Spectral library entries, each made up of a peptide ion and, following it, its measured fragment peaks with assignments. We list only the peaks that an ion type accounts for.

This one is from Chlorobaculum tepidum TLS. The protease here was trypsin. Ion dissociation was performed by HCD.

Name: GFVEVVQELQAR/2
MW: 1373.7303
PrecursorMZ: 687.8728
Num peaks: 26
200.139 4 internal VQ-CO
201.123 15 internal VE-CO
205.097 37 b2
228.134 8 internal VQ
229.118 29 internal VE
242.150 5 internal LQ
246.156 12 y2
304.165 32 b3
310.176 5 internal VEV-H2O
328.186 10 internal VEV
374.214 11 y3
405.213 7 a4
415.198 7 b4-H2O
433.208 18 b4
487.299 22 y4
532.277 8 b5
598.330 4 y5-H2O
616.341 21 y5
726.386 4 y6-H2O
727.371 10 y6-NH3
744.399 63 y6
843.467 100 y7
942.536 59 y8
1053.566 8 y9-H2O
1071.579 67 y9
1170.652 13 y10
P(correct): 0.99

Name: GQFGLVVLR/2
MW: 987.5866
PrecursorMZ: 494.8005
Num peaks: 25
185.164 1 internal LV-CO
186.087 45 b2
199.144 1 internal VV
205.097 4 internal FG
213.160 2 internal LV
270.182 3 internal GLV
271.176 3 y2-NH3
288.203 5 y2
312.228 1 internal LVV
316.129 2 b3-NH3
318.182 4 internal FGL
333.156 3 b3
369.250 2 internal GLVV
370.245 3 y3-NH3
373.151 2 b4-NH3
387.272 16 y3
417.250 3 internal FGLV
486.235 1 b5-NH3
486.340 32 y4
503.261 1 b5
599.424 10 y5
656.446 68 y6
786.484 1 y7-NH3
803.513 100 y7
914.547 1 y8-NH3
P(correct): 0.99

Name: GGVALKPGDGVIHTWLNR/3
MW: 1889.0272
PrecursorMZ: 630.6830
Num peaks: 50
214.118 48 b3
228.134 5 internal LN
239.114 4 internal HT
242.186 14 internal LK
251.150 5 internal IH
257.161 15 a4
270.108 13 internal PGD
285.156 55 b4
289.162 8 y2
327.130 15 internal PGDG
370.245 26 a5
398.204 20 internal KPGD
398.240 16 b5
402.246 12 y3
404.714 17 y6-H2O++
413.720 21 y6++
426.198 18 internal PGDGV
461.257 6 y7-H2O++
470.262 6 y7++
511.288 5 y8-NH3++
539.284 9 internal PGDGVI
548.306 17 y9++
559.645 4 y15+++
588.325 39 y4
601.338 4 b13++
605.823 4 y10++
624.678 7 parent-H2O+++
625.012 10 parent-NH3+++
634.329 6 y11++
671.364 5 y5-H2O
673.851 20 y12-H2O++
674.352 20 y12-H2O++ isotope
682.857 100 y12++
689.373 71 y5
737.898 11 y13-H2O++
738.403 11 y13-H2O++ isotope
746.905 36 y13++
795.436 6 b9
803.445 6 y14++
808.421 11 y6-H2O
826.431 79 y6
838.960 5 y15++
852.459 11 b10
939.516 36 y7
951.526 19 b11
1064.609 13 b12
1095.608 9 y9
1210.634 4 y10
1267.652 6 y11
1364.705 29 y12
P(correct): 0.99

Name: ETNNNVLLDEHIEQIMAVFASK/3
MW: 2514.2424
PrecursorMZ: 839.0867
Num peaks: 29
199.180 17 internal LL-CO
203.103 15 a2
213.087 36 b2-H2O
216.097 17 internal TN
216.134 21 y2-H2O
219.149 24 internal VF-CO
227.175 17 internal LL
229.093 49 internal NN
234.145 88 y2
247.143 17 internal VF
267.109 30 internal EH
305.182 57 y3
382.136 21 internal DEH
441.171 17 b4-H2O
452.250 100 y4
495.219 37 internal LDEH
551.319 24 y5
555.215 35 b5-H2O
622.356 29 y6
654.284 36 b6-H2O
687.366 23 y12++
753.396 49 y7
865.941 31 y15++
866.480 20 y8
922.483 30 y16++
922.986 42 y16++ isotope
994.534 36 y9
1123.579 83 y10
1236.668 45 y11
P(correct): 0.99